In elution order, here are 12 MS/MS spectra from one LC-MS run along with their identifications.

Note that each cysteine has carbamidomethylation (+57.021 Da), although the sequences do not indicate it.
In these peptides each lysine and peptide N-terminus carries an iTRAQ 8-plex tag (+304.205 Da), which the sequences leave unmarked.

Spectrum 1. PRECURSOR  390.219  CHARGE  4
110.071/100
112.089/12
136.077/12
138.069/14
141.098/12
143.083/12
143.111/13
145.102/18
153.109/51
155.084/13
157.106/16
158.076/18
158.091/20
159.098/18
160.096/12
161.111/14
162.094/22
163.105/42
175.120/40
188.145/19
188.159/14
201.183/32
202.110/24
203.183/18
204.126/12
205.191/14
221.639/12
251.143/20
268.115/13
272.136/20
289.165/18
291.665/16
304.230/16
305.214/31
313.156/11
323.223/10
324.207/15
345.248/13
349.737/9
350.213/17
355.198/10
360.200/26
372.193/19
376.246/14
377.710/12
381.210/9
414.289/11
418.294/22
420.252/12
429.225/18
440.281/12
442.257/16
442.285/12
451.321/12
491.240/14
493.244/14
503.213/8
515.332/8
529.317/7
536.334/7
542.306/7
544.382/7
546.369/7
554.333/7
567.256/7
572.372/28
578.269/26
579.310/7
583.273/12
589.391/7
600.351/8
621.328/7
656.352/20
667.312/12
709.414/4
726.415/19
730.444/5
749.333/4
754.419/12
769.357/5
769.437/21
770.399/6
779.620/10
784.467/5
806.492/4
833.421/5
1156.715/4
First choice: HTGPGLLSMANR - probable
Elemental formula: C59[13C]7H112N21[15N]O19S
Calculated mass: 1556.8400 Da
Protein's organism: Felis catus
Observed mass: 1556.847 Da
Interpreted peaks: H immonium (110.071) | R-NH3 immonium (112.089) | y1-NH3 (158.091) | y1 (175.120) | b1^2 (221.639) | y2-NH3 (272.136) | y2 (289.165) | b3-H2O^2 (291.665) | tag ion (305.214) | y3 (360.200) | b5^2 (377.710) | y4 (491.240) | a2 (515.332) | y5 (578.269) | b3 (600.351) | b5 (754.419)

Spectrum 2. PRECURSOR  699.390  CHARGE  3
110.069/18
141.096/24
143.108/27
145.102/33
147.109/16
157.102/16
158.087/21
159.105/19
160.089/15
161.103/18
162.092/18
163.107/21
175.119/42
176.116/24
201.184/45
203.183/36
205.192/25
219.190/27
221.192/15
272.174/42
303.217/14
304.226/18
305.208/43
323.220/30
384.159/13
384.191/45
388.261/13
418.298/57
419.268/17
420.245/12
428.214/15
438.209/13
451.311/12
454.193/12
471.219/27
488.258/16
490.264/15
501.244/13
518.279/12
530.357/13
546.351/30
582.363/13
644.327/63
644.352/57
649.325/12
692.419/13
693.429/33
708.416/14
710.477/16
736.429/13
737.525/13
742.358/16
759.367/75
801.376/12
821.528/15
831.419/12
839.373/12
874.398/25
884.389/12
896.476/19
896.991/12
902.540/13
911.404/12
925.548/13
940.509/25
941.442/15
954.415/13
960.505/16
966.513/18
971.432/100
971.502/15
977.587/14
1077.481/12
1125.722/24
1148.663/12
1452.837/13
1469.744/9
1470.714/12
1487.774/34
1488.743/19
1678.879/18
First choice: IQFKPDDGVSPER - confident
Elemental formula: C79[13C]14H150N24[15N]2O28
Calculated mass: 2095.1523 Da
Protein's organism: Felis catus
Observed mass: 2095.148 Da
Interpreted peaks: y1 (175.119) | y3-NH3 (384.191) | b1 (418.298) | y4-NH3 (471.219) | b2 (546.351) | y6 (644.327) | b3 (693.429) | y7 (759.367) | y12-NH3^2 (831.419) | y8 (874.398) | b11^2 (896.991) | y9-NH3 (954.415) | y9 (971.432) | b4 (1125.722) | b7 (1452.837) | y12 (1678.879)

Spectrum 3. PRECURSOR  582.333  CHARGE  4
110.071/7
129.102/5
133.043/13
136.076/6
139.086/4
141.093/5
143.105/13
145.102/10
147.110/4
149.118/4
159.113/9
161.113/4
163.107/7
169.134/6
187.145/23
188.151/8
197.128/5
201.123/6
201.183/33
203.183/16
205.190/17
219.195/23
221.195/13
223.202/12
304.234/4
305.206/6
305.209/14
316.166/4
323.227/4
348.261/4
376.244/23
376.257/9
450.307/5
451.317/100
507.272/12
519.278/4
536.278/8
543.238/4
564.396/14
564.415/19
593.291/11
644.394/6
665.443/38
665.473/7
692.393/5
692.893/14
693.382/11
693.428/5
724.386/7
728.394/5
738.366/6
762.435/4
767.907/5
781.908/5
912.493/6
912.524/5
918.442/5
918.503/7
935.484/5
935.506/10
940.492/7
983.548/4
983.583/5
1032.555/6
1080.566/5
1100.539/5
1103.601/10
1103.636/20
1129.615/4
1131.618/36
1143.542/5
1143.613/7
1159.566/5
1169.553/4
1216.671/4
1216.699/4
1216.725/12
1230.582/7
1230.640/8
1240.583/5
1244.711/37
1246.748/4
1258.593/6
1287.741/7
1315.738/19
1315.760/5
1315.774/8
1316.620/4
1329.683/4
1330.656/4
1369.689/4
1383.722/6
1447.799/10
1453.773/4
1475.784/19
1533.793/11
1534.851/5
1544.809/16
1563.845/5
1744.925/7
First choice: ACGVSRPVIACSVTIK - confident
Elemental formula: C86[13C]14H176N28[15N]2O28S2
Calculated mass: 2325.3122 Da
Protein's organism: Felis catus
Observed mass: 2325.303 Da
Interpreted peaks: C(cam) immonium (133.043) | tag ion (305.209) | a1 (348.261) | b1 (376.244) | y1 (451.317) | b2 (536.278) | y2 (564.396) | b3 (593.291) | y3 (665.443) | b12^2 (781.908) | b6 (935.506) | b7 (1032.555) | b8 (1131.618) | b9 (1244.711) | a10 (1287.741) | b10 (1315.738) | b11 (1475.784) | b12-H2O (1544.809) | b14-H2O (1744.925)

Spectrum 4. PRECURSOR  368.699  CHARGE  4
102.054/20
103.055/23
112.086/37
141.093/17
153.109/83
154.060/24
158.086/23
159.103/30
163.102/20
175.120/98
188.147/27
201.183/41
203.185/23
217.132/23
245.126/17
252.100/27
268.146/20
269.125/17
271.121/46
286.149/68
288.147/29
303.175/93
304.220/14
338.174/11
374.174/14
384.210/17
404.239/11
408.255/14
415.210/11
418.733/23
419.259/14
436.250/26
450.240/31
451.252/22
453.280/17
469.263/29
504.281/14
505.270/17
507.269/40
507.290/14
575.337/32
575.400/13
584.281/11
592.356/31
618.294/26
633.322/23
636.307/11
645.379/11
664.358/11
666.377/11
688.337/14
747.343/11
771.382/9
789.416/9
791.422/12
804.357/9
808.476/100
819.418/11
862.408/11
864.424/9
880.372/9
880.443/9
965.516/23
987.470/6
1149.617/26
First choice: MRPFEGFQR - confident
Elemental formula: C59[13C]7H102N19[15N]O16S
Calculated mass: 1470.7709 Da
Protein's organism: Felis catus
Observed mass: 1470.767 Da
Interpreted peaks: E immonium (102.054) | R-NH3 immonium (112.086) | y1 (175.120) | y2-NH3 (286.149) | y2 (303.175) | a1 (408.255) | b4^2 (418.733) | b1 (436.250) | y3 (450.240) | y4 (507.269) | b2-NH3 (575.337) | b2 (592.356) | y5-H2O (618.294) | y5 (636.307) | y7-H2O (862.408) | y7 (880.443) | b5 (965.516)

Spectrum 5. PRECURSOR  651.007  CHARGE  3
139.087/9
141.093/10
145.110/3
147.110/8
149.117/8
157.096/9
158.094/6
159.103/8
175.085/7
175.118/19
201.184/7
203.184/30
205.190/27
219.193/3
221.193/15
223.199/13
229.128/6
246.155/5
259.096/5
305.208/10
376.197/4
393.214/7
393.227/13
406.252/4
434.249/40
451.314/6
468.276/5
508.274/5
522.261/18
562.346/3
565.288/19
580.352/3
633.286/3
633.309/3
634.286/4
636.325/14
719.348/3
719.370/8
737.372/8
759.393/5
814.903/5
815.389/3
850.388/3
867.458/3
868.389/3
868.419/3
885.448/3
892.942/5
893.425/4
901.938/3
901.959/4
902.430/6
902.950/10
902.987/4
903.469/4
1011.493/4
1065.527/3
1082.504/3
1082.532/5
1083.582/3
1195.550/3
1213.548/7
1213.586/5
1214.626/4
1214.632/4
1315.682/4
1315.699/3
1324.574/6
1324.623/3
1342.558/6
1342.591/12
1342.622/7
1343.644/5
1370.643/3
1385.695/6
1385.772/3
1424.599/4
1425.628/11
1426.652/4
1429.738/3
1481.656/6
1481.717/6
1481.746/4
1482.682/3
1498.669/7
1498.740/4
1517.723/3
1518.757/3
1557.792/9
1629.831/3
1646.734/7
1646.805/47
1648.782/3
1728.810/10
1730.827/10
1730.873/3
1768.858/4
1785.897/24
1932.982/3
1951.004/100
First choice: EMATMKEEFAR - confident
Elemental formula: C70[13C]14H139N21[15N]2O25S2
Calculated mass: 1950.0164 Da
Observed mass: 1949.999 Da
Interpreted peaks: y1-NH3 (158.094) | y1 (175.118) | y2-NH3 (229.128) | y2 (246.155) | tag ion (305.208) | y3-NH3 (376.197) | y3 (393.227) | a1 (406.252) | b1 (434.249) | y4 (522.261) | b2 (565.288) | y5-H2O (633.309) | y5-NH3 (634.286) | b3 (636.325) | b4-H2O (719.370) | b4 (737.372) | y10^2 (759.393) | b5-H2O (850.388) | b5 (868.419) | y6 (1083.582) | y7 (1214.632) | y8 (1315.699) | b7 (1429.738) | p (1951.004)

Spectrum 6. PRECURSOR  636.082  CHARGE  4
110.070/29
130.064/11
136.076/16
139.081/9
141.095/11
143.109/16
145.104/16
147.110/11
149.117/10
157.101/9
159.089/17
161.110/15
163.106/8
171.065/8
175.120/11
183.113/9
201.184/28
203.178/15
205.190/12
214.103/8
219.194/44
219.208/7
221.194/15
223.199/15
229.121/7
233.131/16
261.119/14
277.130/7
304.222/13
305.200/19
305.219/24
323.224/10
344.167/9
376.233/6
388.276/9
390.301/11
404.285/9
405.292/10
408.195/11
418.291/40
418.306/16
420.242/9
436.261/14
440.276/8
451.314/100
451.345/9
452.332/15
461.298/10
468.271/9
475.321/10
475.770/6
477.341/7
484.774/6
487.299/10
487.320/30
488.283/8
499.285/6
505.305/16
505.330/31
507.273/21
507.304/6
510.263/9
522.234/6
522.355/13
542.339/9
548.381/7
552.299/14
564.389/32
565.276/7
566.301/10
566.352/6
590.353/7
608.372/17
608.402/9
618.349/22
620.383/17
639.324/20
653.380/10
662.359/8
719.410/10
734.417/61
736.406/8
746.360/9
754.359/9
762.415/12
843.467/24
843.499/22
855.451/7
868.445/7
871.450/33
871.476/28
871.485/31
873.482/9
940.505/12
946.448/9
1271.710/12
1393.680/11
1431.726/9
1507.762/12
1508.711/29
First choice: MALNHPYFNDLDNQIK - probable
Elemental formula: C100[13C]14H177N29[15N]2O32S
Calculated mass: 2540.3307 Da
Protein's organism: Felis catus
Observed mass: 2540.299 Da
Interpreted peaks: H immonium (110.070) | Y immonium (136.076) | b1 (436.261) | y1 (451.314) | b6-H2O^2 (475.770) | b6^2 (484.774) | b7^2 (566.301) | b3 (620.383) | b4 (734.417) | b10^2 (754.359) | b5 (871.476)

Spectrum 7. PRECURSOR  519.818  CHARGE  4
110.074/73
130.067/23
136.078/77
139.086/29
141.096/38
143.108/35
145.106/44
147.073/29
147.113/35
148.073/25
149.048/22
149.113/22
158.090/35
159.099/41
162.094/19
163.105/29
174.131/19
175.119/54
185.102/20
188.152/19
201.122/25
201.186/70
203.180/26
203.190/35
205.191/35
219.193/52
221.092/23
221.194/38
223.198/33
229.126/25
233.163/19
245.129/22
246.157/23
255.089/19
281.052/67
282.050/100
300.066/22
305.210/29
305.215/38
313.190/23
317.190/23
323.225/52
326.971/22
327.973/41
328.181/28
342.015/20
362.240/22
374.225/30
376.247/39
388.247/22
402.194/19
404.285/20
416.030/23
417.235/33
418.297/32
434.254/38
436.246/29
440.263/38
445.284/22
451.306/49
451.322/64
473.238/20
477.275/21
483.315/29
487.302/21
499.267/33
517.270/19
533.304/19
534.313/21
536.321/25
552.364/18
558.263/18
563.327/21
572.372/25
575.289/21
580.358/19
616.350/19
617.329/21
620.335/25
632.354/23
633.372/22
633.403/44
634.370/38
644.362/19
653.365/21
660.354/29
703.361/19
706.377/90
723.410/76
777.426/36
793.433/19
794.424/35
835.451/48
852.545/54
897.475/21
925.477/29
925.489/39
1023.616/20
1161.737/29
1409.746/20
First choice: KDIPVLVATDVAAR - probable
Elemental formula: C79[13C]14H162N24[15N]2O26
Calculated mass: 2075.2564 Da
Protein's organism: Felis catus
Observed mass: 2075.243 Da
Interpreted peaks: y1-NH3 (158.090) | y3^2 (159.099) | y1 (175.119) | y2-NH3 (229.126) | y2 (246.157) | tag ion (305.210) | y3 (317.190) | b3^2 (483.315) | b5-H2O^2 (572.372) | y7 (703.361) | b2 (852.545) | b5 (1161.737)

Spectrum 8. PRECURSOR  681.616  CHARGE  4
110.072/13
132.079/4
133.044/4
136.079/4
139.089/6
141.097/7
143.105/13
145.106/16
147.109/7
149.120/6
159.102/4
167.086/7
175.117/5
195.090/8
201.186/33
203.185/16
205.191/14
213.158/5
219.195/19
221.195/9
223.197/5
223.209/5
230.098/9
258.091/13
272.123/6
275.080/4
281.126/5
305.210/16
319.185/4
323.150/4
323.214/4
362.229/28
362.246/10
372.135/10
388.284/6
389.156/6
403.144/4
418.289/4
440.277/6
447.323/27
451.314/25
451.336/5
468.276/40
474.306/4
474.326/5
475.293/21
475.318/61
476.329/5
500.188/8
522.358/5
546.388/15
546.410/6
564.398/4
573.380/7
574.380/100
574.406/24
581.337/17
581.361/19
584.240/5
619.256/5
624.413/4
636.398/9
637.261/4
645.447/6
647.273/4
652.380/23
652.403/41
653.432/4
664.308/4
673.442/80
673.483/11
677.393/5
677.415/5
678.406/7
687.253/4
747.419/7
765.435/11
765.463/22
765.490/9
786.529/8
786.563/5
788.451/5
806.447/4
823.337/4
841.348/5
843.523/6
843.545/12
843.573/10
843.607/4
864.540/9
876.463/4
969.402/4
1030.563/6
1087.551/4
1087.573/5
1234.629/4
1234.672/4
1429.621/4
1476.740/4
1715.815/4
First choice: GLVVLGFPCNQFGHQENAK - confident
Elemental formula: C108[13C]14H191N33[15N]2O33S
Calculated mass: 2722.4475 Da
Protein's organism: Felis catus
Observed mass: 2722.435 Da
Interpreted peaks: H immonium (110.072) | tag ion (305.210) | b1 (362.229) | a2 (447.323) | y1 (451.314) | b2 (475.318) | internal PCNQ (500.188) | y2 (522.358) | a3 (546.388) | b3 (574.380) | y3 (636.398) | b4 (673.442) | y4-H2O (747.419) | y4 (765.435) | b5 (786.529) | b6 (843.573) | y5-NH3 (876.463) | y6 (1030.563) | y7 (1087.573) | y8 (1234.629) | y10 (1476.740) | y12-H2O (1715.815)

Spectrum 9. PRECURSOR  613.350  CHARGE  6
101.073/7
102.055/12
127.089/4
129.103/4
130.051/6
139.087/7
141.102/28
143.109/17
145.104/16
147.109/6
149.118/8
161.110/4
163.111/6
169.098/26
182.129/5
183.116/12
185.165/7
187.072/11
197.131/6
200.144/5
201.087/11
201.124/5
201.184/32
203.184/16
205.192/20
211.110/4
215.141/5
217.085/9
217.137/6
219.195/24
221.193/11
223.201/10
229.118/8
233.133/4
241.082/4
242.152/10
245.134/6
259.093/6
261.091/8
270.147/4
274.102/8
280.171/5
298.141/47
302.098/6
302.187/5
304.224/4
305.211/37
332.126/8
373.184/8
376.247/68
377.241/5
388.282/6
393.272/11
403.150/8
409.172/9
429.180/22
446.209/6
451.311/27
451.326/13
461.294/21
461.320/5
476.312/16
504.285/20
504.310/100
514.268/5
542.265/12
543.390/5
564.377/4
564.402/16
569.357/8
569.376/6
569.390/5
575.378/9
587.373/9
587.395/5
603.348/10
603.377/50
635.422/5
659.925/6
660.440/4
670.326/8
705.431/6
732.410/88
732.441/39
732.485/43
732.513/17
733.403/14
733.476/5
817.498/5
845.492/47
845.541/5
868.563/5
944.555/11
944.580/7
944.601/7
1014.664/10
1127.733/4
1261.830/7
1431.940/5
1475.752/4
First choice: AQVEIVTDGEEPAEMIQVLGPKPALK - confident
Elemental formula: C143[13C]21H276N39[15N]3O49S
Calculated mass: 3674.0733 Da
Protein's organism: Felis catus
Observed mass: 3674.056 Da
Interpreted peaks: E immonium (102.055) | internal TDG (274.102) | internal DGE (302.098) | tag ion (305.211) | internal AEM (332.126) | b1 (376.247) | internal PAEM (429.180) | y1 (451.311) | a2 (476.312) | b2 (504.310) | y2 (564.402) | a3 (575.378) | internal GPK (587.373) | b3 (603.377) | y3 (635.422) | y7^2 (659.925) | b4 (732.410) | y4 (732.485) | a5 (817.498) | b5 (845.492) | b6 (944.580) | y6 (1261.830) | y8 (1431.940) | b11 (1475.752)

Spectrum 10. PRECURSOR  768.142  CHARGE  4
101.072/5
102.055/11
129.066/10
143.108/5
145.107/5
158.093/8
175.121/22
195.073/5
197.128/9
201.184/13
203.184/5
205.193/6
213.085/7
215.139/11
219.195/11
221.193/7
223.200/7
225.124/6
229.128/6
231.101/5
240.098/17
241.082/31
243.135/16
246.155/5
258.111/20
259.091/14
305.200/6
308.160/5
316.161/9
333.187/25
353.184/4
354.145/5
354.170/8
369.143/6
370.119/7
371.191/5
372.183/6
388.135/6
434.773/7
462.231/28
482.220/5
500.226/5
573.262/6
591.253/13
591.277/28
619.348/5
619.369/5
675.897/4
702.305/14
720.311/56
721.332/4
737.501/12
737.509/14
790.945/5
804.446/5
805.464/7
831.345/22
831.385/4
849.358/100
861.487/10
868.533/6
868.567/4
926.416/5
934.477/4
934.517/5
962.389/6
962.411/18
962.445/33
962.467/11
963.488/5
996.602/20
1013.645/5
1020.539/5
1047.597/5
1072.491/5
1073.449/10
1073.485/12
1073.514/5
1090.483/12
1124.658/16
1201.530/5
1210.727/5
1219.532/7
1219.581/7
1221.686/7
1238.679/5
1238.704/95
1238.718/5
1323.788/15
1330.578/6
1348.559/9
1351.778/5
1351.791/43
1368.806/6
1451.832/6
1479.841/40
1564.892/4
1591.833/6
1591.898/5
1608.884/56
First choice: KMQQNIQELEEQLEEEESAR - confident
Elemental formula: C114[13C]14H213N35[15N]2O47S
Calculated mass: 3068.5546 Da
Protein's organism: Felis catus
Observed mass: 3068.539 Da
Interpreted peaks: E immonium (102.055) | y1-NH3 (158.093) | y1 (175.121) | internal EL-CO (215.139) | y2-NH3 (229.128) | internal EE-H2O (241.082) | internal EL (243.135) | y2 (246.155) | internal EE (259.091) | y3-NH3 (316.161) | y3 (333.187) | internal EEE-H2O (370.119) | internal IQE (371.191) | internal EEE (388.135) | b2^2 (434.773) | y4 (462.231) | y5-H2O (573.262) | y5 (591.277) | y6-H2O (702.305) | y6 (720.311) | b1 (737.509) | y7-H2O (831.345) | y7 (849.358) | b9^2 (861.487) | b2 (868.567) | y8 (962.445) | b3 (996.602) | y9-H2O (1072.491) | y9-NH3 (1073.485) | y9 (1090.483) | b4 (1124.658) | y10-H2O (1201.530) | y10 (1219.532) | b5-NH3 (1221.686) | b5 (1238.718) | a6 (1323.788) | y11-H2O (1330.578) | y11 (1348.559) | b6 (1351.791) | b7 (1479.841) | b8-NH3 (1591.898) | b8 (1608.884)

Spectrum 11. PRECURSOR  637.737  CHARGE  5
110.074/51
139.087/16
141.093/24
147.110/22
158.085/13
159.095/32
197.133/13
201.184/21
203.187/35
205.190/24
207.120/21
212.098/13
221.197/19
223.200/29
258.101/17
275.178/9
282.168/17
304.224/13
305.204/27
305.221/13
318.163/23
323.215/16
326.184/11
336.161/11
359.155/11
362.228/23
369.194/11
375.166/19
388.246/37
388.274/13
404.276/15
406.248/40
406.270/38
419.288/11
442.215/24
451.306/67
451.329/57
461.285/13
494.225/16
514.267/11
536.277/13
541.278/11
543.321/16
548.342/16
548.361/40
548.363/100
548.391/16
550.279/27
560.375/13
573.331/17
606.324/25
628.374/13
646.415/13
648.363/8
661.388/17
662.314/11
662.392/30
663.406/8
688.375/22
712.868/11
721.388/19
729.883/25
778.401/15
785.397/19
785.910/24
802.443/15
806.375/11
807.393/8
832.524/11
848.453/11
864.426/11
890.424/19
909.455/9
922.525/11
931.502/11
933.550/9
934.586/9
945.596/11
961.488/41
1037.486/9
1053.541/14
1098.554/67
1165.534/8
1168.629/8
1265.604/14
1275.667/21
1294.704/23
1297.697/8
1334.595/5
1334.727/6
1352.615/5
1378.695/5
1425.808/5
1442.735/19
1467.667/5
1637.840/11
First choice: TPGTWNHITEQIGMFSFTGLNPK - probable
Elemental formula: C131[13C]14H222N36[15N]2O40S
Calculated mass: 3183.6637 Da
Protein's organism: Felis catus
Observed mass: 3183.649 Da
Interpreted peaks: H immonium (110.074) | internal TEQ (359.155) | y4^2 (388.246) | y1 (451.306) | b7-NH3^2 (541.278) | y2 (548.363) | b8^2 (606.324) | b4 (661.388) | b10-NH3^2 (712.868) | b11^2 (785.397) | y5 (832.524) | y6 (933.550) | b6 (961.488) | b7 (1098.554) | b9-H2O (1294.704) | y9-NH3 (1297.697)

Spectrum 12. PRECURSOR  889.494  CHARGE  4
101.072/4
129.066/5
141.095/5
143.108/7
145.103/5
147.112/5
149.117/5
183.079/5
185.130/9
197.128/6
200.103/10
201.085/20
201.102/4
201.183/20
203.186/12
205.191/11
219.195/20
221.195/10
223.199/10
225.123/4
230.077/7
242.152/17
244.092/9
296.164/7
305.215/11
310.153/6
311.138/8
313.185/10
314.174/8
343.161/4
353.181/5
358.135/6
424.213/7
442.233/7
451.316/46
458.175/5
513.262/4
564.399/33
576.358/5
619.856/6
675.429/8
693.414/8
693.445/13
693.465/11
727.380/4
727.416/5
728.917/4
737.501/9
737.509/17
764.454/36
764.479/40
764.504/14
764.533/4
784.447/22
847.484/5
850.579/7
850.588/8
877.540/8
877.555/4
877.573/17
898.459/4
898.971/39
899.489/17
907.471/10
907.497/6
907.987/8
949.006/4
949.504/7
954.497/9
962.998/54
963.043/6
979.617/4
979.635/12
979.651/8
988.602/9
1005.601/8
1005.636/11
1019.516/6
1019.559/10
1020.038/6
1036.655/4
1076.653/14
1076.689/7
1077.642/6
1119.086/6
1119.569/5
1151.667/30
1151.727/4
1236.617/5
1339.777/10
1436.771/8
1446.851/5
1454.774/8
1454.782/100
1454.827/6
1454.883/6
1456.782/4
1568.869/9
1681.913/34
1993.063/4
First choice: KLEGDSTDLNDQIAELQAQIAELK - confident
Elemental formula: C133[13C]21H260N39[15N]3O52
Calculated mass: 3553.9607 Da
Protein's organism: Felis catus
Observed mass: 3553.947 Da
Interpreted peaks: internal QA (200.103) | internal AE (201.085) | internal ND (230.077) | internal DQ (244.092) | internal QIA (313.185) | internal DLN (343.161) | internal NDQ (358.135) | y1 (451.316) | y2 (564.399) | b5^2 (576.358) | b6^2 (619.856) | y3-H2O (675.429) | y3 (693.445) | b1 (737.509) | y4 (764.479) | b9^2 (784.447) | b2 (850.588) | y5 (877.573) | b11^2 (898.971) | b12-NH3^2 (954.497) | b12^2 (962.998) | b3 (979.635) | y6-NH3 (988.602) | y6 (1005.636) | b13^2 (1019.559) | b4 (1036.655) | y7 (1076.653) | b15^2 (1119.569) | b5 (1151.667) | b7 (1339.777) | b8-H2O (1436.771) | y10 (1446.851) | b8 (1454.782) | b10 (1681.913)

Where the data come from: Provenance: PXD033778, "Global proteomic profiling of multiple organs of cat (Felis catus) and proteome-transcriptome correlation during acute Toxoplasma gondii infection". Sample species: Felis catus. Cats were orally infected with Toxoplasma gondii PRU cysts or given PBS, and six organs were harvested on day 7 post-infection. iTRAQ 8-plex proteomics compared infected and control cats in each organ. Sample conditions: time: 7 days post-infection. Digest: trypsin. Data acquired on TripleTOF 5600.